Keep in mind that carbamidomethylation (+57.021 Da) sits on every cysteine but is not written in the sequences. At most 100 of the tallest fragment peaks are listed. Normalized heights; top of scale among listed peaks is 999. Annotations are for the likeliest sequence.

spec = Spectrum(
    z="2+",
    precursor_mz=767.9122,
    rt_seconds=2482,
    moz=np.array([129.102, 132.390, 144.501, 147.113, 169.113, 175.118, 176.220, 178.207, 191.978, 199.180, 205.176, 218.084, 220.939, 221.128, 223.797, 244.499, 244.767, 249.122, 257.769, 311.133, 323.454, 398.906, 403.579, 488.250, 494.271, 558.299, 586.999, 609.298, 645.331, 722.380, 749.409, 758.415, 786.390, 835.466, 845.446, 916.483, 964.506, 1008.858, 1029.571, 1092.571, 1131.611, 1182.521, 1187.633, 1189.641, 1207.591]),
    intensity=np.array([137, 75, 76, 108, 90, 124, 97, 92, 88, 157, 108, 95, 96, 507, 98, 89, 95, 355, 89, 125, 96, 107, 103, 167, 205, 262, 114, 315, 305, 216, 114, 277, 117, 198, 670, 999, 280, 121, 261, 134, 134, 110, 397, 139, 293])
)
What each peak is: y_1+ = 175.12 | y_6+ = 558.30 | y_7+ = 645.33 | y_8+ = 758.42 | y_9+ = 845.45 | y_10+ = 916.48 | y_11+ = 1029.57 | y_13+ = 1187.63 | b_2+ = 249.12 | b_5-H2O+ = 488.25 | a_2+ = 221.13
Putative peptide: TFVGTIASLSPASGAR, high, 99%
Modifications: none; Monoisotopic mass: 1533.8151 Da; Precursor error: -3.4 ppm; Matched intensity: 49%; Cleavages seen: 9 of 15; Source protein: Secretion protein HlyD family protein (Fjoh_1354, A5FK85); Protein positions: 286-301; Neutral mass: 1533.810 Da

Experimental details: This one is from Flavobacterium johnsoniae UW101. Experimental condition: strain: UW101; extract: SDS-PAGE gel bands, trypsin digest. enzyme=trypsin. These spectra were measured on Orbitrap Fusion Lumos.